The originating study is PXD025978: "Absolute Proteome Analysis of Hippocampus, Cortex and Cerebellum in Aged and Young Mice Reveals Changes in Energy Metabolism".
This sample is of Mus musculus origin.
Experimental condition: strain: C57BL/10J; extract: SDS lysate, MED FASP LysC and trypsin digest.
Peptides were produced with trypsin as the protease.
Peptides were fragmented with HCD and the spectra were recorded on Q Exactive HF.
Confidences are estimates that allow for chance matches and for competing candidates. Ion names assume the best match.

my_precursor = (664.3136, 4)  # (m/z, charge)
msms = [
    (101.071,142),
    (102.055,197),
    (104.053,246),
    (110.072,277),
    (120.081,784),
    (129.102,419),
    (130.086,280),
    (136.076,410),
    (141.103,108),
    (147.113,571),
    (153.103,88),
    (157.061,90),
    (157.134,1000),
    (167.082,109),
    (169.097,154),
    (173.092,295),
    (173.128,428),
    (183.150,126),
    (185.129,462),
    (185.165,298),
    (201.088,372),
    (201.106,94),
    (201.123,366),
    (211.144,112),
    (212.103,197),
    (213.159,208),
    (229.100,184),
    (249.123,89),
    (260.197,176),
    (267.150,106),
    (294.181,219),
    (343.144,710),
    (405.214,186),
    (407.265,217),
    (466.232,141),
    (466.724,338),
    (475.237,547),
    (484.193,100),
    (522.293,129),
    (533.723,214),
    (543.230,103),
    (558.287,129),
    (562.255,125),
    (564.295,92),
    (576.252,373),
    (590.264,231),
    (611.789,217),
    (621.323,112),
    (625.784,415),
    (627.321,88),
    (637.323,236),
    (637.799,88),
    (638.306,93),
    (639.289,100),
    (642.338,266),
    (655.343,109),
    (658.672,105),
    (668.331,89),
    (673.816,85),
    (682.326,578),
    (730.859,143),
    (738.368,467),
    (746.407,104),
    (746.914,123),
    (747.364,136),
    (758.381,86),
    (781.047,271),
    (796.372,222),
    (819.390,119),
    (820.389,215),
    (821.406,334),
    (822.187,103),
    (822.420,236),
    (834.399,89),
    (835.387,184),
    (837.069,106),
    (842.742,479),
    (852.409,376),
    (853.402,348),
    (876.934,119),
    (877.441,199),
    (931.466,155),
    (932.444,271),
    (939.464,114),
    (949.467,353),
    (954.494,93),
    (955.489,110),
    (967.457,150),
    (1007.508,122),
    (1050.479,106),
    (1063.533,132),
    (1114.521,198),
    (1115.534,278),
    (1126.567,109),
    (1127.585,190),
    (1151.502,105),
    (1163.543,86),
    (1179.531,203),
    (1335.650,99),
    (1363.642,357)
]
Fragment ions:
102.06  E immonium
104.05  M immonium
110.07  H immonium
120.08  F immonium
129.10  y(1)-H2O
130.09  y(1)-NH3
147.11  y(1)
157.13  a(2)
183.15  int. IP-CO
185.13  b(2)
185.17  int. VI-CO
201.11  int. PM-CO
211.14  int. IP
212.10  int. NP
213.16  int. VI
229.10  int. PM
294.18  y(2)
343.14  int. PMN
407.27  y(3)
466.23  y(8)-H2O 2+
466.72  y(8)-NH3 2+
475.24  y(8) 2+
522.29  y(4)
576.25  b(10) 2+
625.78  b(11) 2+
637.32  y(5)
637.80  y(11)-NH3 2+
638.31  y(11)-NH3 2+ M+1
673.82  b(12)-NH3 2+
682.33  b(12) 2+
730.86  b(13) 2+
738.37  y(6)
796.37  b(14) 2+
834.40  y(7)-H2O
835.39  y(7)-NH3
852.41  y(7)
853.40  b(15) 2+
931.47  y(8)-H2O
932.44  y(8)-NH3
949.47  y(8)
1151.50  b(10)
1335.65  a(12)
1363.64  b(12)
Candidate: ALENDPDCRHVIPMNPNTDDLFK 99%
Calculated mass: 2653.2265 Da
Mass error: -0.4 ppm
Explained intensity: 57%
Bonds covered: 14 of 22
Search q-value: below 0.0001
Taxon: Mus musculus
Measured neutral mass: 2653.225 Da